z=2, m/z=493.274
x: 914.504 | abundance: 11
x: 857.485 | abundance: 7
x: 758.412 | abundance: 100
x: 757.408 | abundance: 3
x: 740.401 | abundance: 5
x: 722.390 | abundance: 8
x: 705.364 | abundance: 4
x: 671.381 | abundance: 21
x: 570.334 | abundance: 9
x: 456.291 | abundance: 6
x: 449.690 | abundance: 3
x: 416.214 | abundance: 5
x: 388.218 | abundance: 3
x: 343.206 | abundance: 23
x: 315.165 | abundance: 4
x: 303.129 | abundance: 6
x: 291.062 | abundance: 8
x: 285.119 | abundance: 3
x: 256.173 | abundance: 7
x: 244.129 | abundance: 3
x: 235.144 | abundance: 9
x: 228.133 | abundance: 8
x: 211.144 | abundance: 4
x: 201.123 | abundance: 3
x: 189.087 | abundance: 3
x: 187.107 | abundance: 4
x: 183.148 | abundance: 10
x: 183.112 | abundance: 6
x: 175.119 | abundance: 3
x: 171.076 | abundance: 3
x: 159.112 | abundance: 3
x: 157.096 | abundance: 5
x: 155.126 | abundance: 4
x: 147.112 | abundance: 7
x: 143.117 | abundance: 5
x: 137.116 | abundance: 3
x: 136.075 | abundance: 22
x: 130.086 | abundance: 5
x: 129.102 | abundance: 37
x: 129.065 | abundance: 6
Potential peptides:
#1 AGVSTNISTK(+8) (near certain)
Intensity explained: 77%; Bonds covered: 9 of 9; Neutral mass: 984.533 Da
Fragment matches: 155.13 = y1; 256.17 = y2; 343.21 = y3; 456.29 = y4; 570.33 = y5; 671.38 = y6; 758.41 = y7; 857.49 = y8; 914.50 = y9; 129.07 = b2; 228.13 = b3; 315.17 = b4; 416.21 = b5; 137.12 = y1-18; 740.40 = y7-18; 388.22 = a5; 129.10 = int GV-28; 157.10 = int GV; 159.11 = int VS-28; 171.08 = int ST-18; 183.11 = int IS-18; 187.11 = int VS; 189.09 = int ST; 201.12 = int IS; 244.13 = int GVS; 285.12 = int STN-18; 303.13 = int STN

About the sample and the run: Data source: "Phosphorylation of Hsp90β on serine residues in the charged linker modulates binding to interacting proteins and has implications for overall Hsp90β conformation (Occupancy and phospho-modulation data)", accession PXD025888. Sample species: Homo sapiens. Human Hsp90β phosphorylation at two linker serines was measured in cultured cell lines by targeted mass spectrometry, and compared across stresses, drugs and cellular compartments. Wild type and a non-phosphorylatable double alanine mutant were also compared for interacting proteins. MS/MS acquired on Orbitrap Fusion.